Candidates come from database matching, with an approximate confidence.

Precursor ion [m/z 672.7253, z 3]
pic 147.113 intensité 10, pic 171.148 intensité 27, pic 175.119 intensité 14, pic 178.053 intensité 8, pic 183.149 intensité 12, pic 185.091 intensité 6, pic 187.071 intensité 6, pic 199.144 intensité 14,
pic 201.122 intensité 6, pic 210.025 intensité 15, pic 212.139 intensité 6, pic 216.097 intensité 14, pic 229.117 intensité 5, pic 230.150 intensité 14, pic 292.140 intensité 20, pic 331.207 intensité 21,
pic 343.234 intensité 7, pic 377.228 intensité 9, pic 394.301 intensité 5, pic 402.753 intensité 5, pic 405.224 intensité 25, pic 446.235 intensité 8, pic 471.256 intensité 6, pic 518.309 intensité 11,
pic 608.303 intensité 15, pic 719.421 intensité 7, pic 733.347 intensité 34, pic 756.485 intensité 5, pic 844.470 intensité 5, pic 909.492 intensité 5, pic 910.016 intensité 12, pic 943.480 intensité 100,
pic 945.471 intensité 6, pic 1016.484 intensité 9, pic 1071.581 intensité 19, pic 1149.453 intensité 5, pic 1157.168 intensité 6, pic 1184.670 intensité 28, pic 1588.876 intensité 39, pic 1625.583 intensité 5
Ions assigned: 175.12 y1, 331.21 y3, 446.24 y4, 733.35 y7, 943.48 y9, 1071.58 y10, 1184.67 y11, 1588.88 y15, 199.14 b2, 719.42 b7, 171.15 a2, 187.07 internal-AD, 201.12 internal-VT, 212.14 internal-TK-H2O, 230.15 internal-TK, 292.14 internal-PGH, 405.22 internal-PGHI, 518.31 internal-PGHII
Rank 1: VVTKPGHIIKPITADDVGR
Certainty: very high, 99%
Modified residues: none
Elemental formula: C90H154N26O26
Theoretical neutral mass: 2015.1528 Da
Share of listed intensity explained: 69%
Bonds covered: 10 of 18
Observed mass: 2015.154 Da
Order not fixed by the main ion series: T3-K4, P5-H7, P11-I12, T13-D15, V17-G18

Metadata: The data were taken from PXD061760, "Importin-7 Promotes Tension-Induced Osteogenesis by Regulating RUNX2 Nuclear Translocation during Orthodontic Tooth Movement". Sample: Rattus norvegicus. Experimental condition: material: bone marrow mesenchymal stem cells (lysate); pull-down: anti-IPO7 antibody; extract: immunoprecipitate. Protease for the digest: trypsin. Instrument: Q Exactive. Processing: isotope clusters collapsed and converted to charge 1; other peaks left as measured.